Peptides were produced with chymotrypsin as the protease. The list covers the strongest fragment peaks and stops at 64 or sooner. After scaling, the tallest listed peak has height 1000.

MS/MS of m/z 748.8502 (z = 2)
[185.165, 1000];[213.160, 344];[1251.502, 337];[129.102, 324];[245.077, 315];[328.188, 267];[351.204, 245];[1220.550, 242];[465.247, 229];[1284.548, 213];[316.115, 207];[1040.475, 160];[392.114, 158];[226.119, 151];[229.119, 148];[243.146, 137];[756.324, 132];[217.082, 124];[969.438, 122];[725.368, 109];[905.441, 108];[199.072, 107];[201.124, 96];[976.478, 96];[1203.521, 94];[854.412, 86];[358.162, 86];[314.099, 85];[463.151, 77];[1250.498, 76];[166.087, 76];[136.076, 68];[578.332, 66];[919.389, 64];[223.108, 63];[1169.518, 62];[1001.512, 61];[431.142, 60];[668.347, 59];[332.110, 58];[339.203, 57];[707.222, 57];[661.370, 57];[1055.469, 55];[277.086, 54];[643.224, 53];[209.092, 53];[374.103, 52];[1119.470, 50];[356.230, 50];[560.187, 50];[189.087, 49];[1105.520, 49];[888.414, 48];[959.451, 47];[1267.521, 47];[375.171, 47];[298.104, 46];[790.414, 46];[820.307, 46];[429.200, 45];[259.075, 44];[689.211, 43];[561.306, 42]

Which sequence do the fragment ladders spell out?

Charge 2+ and m/z 748.8502 put the neutral mass of the precursor at 1495.686 Da.

y series, C-terminal end first, starting from the mass of water plus a proton (19.018):
y1 166.087: +147.069 = F
y2 223.108: +57.021 = G
y3 351.204: +128.096 = K
y4 465.247: +114.043 = N
y5 578.332: +113.085 = L/I
y6 725.368: +147.036 = M(+15.99)
y7 854.412: +129.044 = E
y8 969.438: +115.026 = D
y9 1040.475: +71.037 = A
y10 1169.518: +129.043 = E
y11 1284.548: +115.030 = D
MH+ - last y ion: 212.15 = tentatively L/I + V, order unknown

b series, reading in from the N-terminus, initial value a proton (1.007):
b2 213.160: +212.153 = tentatively L/I + V, order unknown
b3 328.188: +115.028 = D

What the steps support is [gap 212.153]DEADEM[+15.9949]LNKGF; they leave the rest open. L stands for leucine or isoleucine, which have the same mass.

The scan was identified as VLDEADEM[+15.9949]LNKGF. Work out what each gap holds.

212.153 Da is VL, whose residues add up to 212.152.
Its calculated mass is 1495.686 Da, and the precursor gives 1495.686.

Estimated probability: 0.99
Assigned peaks: 166.087 y1 | 185.165 a2 | 201.124 LD-CO internal | 213.160 b2 | 217.082 DE-CO internal | 223.108 y2 | 229.119 LD internal | 243.146 NK internal | 245.077 DE internal | 259.075 EM[+15.9949]-H2O internal | 277.086 EM[+15.9949] internal | 298.104 DEA-H2O internal | 316.115 DEA internal | 328.188 b3 | 351.204 y3 | 356.230 LNK internal | 358.162 LDE internal | 374.103 DEM[+15.9949]-H2O internal | 375.171 M[+15.9949]LN internal | 392.114 DEM[+15.9949] internal | 429.200 LDEA internal | 431.142 DEAD internal | 463.151 ADEM[+15.9949] internal | 465.247 y4 | 561.306 y5-NH3 | 578.332 y5 | 661.370 y6-CH4SO | 725.368 y6 | 790.414 y7-CH4SO | 854.412 y7 | 905.441 y8-CH4SO | 969.438 y8 | 976.478 y9-CH4SO | 1040.475 y9 | 1105.520 y10-CH4SO | 1169.518 y10 | 1220.550 y11-CH4SO | 1267.521 y11-NH3 | 1284.548 y11